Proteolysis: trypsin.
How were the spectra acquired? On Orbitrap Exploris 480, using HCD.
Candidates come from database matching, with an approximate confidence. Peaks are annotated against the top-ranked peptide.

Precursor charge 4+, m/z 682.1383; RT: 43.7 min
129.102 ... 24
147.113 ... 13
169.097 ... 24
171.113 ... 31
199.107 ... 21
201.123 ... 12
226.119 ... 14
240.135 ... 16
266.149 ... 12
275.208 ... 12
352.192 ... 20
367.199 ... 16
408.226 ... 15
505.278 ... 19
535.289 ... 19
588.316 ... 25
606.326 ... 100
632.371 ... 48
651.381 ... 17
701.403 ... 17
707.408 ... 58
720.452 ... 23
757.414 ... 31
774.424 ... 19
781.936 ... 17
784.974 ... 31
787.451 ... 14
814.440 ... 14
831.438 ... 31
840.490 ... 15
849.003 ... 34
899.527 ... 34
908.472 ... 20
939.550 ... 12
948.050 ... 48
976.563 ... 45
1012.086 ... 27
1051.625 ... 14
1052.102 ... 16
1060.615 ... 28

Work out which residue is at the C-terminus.
K = lysine.

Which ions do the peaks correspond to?
m/z 129.102: y1-H2O
m/z 147.113: y1
m/z 169.097: int PA
m/z 171.113: a2
m/z 199.107: b2
m/z 226.119: int PAG
m/z 240.135: int APA
m/z 266.149: int PPA
m/z 275.208: y2
m/z 367.199: b4
m/z 408.226: int PAPAA
m/z 505.278: int PPAPAA
m/z 535.289: b6
m/z 588.316: b7-H2O
m/z 606.326: b7
m/z 632.371: y16(3+)
m/z 651.381: y17(3+)
m/z 707.408: y19(3+)
m/z 720.452: y12(2+)
m/z 784.974: y13(2+)
m/z 831.438: b10
m/z 840.490: y14-NH3(2+)
m/z 849.003: y14(2+)
m/z 899.527: y15(2+)
m/z 948.050: y16(2+)
m/z 976.563: y17(2+)
m/z 1012.086: y18(2+)
m/z 1052.102: y19-NH3(2+)
m/z 1060.615: y19(2+)

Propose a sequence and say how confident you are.
TPPAPAAPAGPTQEELLAQIRDLLKK (0.95)

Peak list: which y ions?
y1, y2, y12, y13, y14, y15, y16, y17, y18 and y19.

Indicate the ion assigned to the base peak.
m/z 606.326 is labelled b7, which refers to the first 7 residues (TPPAPAA), charge 1+.

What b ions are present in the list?
b2, b4, b6, b7 and b10.